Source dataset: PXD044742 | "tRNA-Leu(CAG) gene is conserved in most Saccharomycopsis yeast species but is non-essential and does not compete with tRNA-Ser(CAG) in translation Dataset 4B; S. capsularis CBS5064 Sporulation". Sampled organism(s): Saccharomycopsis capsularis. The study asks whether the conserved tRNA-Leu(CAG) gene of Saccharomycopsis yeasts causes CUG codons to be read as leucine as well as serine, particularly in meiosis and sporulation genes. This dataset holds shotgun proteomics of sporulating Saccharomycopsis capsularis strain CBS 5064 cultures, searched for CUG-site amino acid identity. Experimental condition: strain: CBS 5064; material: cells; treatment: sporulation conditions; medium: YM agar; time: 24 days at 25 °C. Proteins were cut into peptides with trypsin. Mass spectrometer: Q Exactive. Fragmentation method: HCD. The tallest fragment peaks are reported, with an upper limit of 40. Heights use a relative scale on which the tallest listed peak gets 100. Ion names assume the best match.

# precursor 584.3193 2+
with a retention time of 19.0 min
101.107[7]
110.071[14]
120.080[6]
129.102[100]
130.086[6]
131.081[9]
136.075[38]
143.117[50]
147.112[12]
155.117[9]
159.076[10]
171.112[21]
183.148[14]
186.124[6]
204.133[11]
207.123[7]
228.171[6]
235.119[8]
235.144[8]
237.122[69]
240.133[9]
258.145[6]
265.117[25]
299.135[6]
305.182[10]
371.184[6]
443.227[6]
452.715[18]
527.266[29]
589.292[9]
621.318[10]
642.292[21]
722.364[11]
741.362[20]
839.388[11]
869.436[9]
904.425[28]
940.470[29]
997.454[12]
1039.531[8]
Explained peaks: 129.102: y(1)-H2O; 940.470: y(10); 147.112: y(1); 204.133: y(2); 722.364: y(8); 305.182: y(3); 621.318: y(7); 869.436: y(9); 1039.531: y(11); 101.107: a(1); 130.086: y(1)-NH3; 186.124: y(2)-H2O; 228.171: b(2); 120.080: immonium F
Assignment: KVAFTGSTATGK 0.99
Modified residues: none; Elemental formula: C51H86N14O17; Theoretical neutral mass: 1166.6295 Da; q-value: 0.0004; Observed mass: 1166.624 Da